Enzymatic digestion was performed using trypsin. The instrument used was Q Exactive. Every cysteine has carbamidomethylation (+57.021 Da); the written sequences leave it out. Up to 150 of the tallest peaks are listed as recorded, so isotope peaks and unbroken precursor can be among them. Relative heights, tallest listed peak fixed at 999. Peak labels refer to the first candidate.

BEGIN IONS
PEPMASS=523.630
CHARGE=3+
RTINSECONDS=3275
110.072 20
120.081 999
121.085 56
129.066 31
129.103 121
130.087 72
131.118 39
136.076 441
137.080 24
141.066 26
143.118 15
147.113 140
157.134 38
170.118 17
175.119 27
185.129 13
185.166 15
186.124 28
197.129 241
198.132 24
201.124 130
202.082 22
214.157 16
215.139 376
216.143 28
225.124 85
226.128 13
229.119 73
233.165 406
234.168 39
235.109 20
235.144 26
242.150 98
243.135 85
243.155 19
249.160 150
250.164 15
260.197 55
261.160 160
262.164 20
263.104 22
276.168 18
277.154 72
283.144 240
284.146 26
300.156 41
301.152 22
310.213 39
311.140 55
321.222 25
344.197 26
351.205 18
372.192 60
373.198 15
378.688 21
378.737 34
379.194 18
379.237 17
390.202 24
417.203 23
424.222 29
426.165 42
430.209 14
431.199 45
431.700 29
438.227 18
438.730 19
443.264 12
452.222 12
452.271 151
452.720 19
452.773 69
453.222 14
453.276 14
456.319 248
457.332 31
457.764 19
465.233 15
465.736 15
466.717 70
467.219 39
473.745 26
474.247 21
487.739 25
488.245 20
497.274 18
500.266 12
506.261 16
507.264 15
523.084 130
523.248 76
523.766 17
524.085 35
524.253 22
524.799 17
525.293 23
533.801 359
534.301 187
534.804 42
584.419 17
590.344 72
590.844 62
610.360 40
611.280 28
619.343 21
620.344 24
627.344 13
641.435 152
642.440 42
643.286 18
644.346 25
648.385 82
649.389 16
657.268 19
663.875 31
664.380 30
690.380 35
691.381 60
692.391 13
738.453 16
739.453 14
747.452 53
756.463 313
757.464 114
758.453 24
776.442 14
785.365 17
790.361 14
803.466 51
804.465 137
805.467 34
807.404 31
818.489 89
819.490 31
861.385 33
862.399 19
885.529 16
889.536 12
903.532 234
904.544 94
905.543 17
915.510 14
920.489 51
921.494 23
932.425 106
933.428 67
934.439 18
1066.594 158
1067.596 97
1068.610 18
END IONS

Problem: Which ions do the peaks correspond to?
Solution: 120.081 is Imm-F | 121.085 is Imm-F M+1 | 129.103 is y1-H2O | 130.087 is y1-NH3 | 136.076 is Imm-Y | 137.080 is Imm-Y M+1 | 147.113 is y1 | 186.124 is internal GK | 197.129 is internal PV | 198.132 is internal PV M+1 | 215.139 is a2 | 216.143 is a2 M+1 | 225.124 is b2-H2O | 226.128 is b2-H2O M+1 | 233.165 is internal LF-CO | 234.168 is internal LF-CO M+1 | 235.109 is internal FD-CO | 243.135 is b2 | 249.160 is internal IY-CO | 250.164 is internal IY-CO M+1 | 260.197 is y2 | 261.160 is internal LF | 262.164 is internal LF M+1 | 263.104 is internal FD | 277.154 is internal IY | 283.144 is internal YF-CO | 284.146 is internal YF-CO M+1 | 301.152 is internal DGK | 310.213 is internal PVI | 311.140 is internal YF | 321.222 is y6^2 | 372.192 is b3-H2O | 373.198 is b3-H2O M+1 | 378.737 is y7^2 | 379.237 is y7^2 M+1 | 390.202 is b3 | 424.222 is internal FIY | 426.165 is internal YFD | 443.264 is y8-H2O^2 | 452.271 is y8^2 | 452.773 is y8^2 M+1 | 453.276 is y8^2 M+2 | 456.319 is y4 | 525.293 is y9-NH3^2 | 533.801 is y9^2 | 534.301 is y9^2 M+1 | 534.804 is y9^2 M+2 | 584.419 is y5 | 590.344 is y10^2 | 590.844 is y10^2 M+1 | 641.435 is y6 | 642.440 is y6 M+1 | 663.875 is y11^2 | 664.380 is y11^2 M+1 | 738.453 is y7-H2O | 739.453 is y7-H2O M+1 | 756.463 is y7 | 757.464 is y7 M+1 | 885.529 is y8-H2O | 903.532 is y8 | 904.544 is y8 M+1 | 905.543 is y8 M+2 | 1066.594 is y9 | 1067.596 is y9 M+1 | 1068.610 is y9 M+2

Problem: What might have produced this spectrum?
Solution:
#1 ELFIYFDGKPVIK 99%

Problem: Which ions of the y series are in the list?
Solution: y1, y2, y4, y5, y6, y7, y8, y9, y10 and y11.

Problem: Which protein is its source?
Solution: Lipoprotein (GPY51_14605, A0A6L9JPQ8), residues 87 to 99.